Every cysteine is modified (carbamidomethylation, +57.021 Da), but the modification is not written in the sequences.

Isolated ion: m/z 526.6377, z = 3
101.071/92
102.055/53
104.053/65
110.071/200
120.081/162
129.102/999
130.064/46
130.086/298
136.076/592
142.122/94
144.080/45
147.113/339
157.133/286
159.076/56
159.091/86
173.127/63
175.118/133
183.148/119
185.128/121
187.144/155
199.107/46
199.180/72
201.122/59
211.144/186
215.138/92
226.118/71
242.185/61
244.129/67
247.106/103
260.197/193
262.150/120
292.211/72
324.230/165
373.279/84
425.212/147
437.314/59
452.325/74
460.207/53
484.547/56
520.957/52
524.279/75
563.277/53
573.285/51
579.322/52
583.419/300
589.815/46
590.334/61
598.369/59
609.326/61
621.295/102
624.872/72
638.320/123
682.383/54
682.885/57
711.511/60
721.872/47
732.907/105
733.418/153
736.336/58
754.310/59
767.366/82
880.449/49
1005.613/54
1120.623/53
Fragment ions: 147.11 y1 +K | 260.20 y2 +L | 373.28 y3 +L | 187.14 y3^2+ | 583.42 y5 +PL | 292.21 y5^2+ | 711.51 y6 +K | 1005.61 y8 +YM | 624.87 y10^2+ +KD | 682.38 y11^2+ +D | 732.91 y12^2+ +T | 215.14 b2 +LT | 573.29 b5 +DKD | 129.10 y1-H2O | 130.09 y1-NH3 | 242.19 y2-H2O | 520.96 p-NH3^3+ | 437.31 PLLL internal | 452.33 KPLL internal | 104.05 immonium M | 136.08 immonium Y | 682.89 y11^2+ 13C
Top hit: LTDKDYMKPLLLK 99%
Monoisotopic mass: 1576.8899 Da | Error: +0.9 ppm | Explained intensity: 50% | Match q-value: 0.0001 | From protein: Alpha-1,3-mannosyl-glycoprotein 4-beta-N-acetylglucosaminyltransferase A (Mgat4a, Q812G0) | Position in protein: 375-387 | Neutral mass: 1576.891 Da

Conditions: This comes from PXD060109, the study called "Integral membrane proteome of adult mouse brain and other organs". The sample originates from Mus musculus. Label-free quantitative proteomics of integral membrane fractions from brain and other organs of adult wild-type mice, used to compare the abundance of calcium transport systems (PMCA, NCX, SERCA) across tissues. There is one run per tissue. The sample: genotype: wild type; material: intestine; extract: integral membrane fraction (carbonate-extracted); time: adult. Digestion of the proteins employed trypsin.